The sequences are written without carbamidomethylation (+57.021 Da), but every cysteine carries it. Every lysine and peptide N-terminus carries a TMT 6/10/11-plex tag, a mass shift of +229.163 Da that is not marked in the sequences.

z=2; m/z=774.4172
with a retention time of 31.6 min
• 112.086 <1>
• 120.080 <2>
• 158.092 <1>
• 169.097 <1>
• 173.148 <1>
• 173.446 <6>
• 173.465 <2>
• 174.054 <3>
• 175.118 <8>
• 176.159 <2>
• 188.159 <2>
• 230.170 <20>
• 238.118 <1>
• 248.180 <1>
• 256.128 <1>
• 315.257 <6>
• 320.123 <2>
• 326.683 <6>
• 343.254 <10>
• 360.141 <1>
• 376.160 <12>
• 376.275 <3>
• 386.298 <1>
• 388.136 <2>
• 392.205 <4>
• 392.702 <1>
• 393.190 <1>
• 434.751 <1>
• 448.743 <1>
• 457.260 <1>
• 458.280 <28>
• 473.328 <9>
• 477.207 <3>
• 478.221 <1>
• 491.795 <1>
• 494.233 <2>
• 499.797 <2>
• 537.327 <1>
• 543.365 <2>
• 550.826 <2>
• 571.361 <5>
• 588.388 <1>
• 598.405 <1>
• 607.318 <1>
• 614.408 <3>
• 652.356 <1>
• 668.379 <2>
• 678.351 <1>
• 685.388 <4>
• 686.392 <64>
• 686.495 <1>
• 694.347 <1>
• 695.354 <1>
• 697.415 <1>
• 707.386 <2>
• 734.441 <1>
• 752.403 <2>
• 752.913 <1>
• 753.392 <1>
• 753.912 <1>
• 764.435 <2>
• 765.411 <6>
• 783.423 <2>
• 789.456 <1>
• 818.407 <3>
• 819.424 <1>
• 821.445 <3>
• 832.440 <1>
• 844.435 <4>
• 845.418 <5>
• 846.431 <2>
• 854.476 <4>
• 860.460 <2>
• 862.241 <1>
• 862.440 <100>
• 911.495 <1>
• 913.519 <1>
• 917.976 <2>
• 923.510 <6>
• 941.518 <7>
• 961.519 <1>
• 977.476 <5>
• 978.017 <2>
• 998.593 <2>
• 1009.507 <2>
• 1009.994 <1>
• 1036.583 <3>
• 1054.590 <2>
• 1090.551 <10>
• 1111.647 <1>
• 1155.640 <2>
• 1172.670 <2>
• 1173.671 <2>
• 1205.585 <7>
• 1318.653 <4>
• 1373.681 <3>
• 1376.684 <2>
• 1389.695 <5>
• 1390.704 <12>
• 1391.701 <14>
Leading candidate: LDIDPASITW(+31.99)R
Conf.: probable
Modified residues: dioxidation on W10
Mass error: +0.3 ppm
Intensity explained: 68%
Cleavages seen: 9 of 10
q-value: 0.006
Observed mass: 1546.820 Da
Stretches of unproven order: P5-A6
Peak labels:
175.118	y1
393.190	y2
494.233	y3
607.318	y4
694.347	y5
862.440	y7
977.476	y8
1090.551	y9
1205.585	y10
343.254	b1
458.280	b2
571.361	b3
686.392	b4
854.476	b6
941.518	b7
1054.590	b8
1155.640	b9
158.092	y1-NH3
376.160	y2-NH3
477.207	y3-NH3
844.435	y7-H2O
845.418	y7-NH3
668.379	b4-H2O
923.510	b7-H2O
1036.583	b8-H2O
315.257	a1
543.365	a3
913.519	a7
765.411	parent-H2O²⁺
169.097	int(PA)
238.118	int(PAS-H2O)
256.128	int(PAS)
320.123	int(TW(+31.99))
112.086	imm R-NH3
230.170	tag ion

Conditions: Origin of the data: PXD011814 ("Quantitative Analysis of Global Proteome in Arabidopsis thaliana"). The sample analysed here came from Arabidopsis thaliana. Conditions of this sample: material: seedling. Proteins were digested with trypsin. The mass spectrometer used was Q Exactive, with HCD as the fragmentation method.